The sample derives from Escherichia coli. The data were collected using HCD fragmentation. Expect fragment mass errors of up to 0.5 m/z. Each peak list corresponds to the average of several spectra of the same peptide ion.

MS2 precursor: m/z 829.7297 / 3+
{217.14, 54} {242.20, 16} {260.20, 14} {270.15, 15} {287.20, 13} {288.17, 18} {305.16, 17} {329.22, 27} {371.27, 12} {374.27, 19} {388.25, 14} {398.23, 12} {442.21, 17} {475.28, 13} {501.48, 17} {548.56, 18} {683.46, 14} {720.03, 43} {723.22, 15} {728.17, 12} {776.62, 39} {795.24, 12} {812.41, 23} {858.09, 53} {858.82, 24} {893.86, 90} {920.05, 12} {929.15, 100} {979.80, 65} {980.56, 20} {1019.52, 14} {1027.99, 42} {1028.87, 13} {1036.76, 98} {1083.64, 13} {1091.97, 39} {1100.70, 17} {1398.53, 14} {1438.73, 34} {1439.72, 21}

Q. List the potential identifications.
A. TDAQNTAAYIGNGDRAETYTGGLK 99%

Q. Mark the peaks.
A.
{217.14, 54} [b2] {242.20, 16} [y2-H2O] {260.20, 14} [y2] {270.15, 15} [b3-H2O] {287.20, 13} [?] {288.17, 18} [b3] {305.16, 17} [?] {329.22, 27} [?] {371.27, 12} [?] {374.27, 19} [y4] {388.25, 14} [a4] {398.23, 12} [b4-H2O] {442.21, 17} [?] {475.28, 13} [y5] {501.48, 17} [?] {548.56, 18} [y10 2+] {683.46, 14} [?] {720.03, 43} [y14 2+] {723.22, 15} [?] {728.17, 12} [?] {776.62, 39} [y15 2+] {795.24, 12} [?] {812.41, 23} [?] {858.09, 53} [y16 2+] {858.82, 24} [?] {893.86, 90} [y17 2+] {920.05, 12} [y18-H2O 2+] {929.15, 100} [y18 2+] {979.80, 65} [y19 2+] {980.56, 20} [?] {1019.52, 14} [?] {1027.99, 42} [?] {1028.87, 13} [?] {1036.76, 98} [y20 2+] {1083.64, 13} [?] {1091.97, 39} [?] {1100.70, 17} [y21 2+] {1398.53, 14} [?] {1438.73, 34} [y14] {1439.72, 21} [y14 isotope]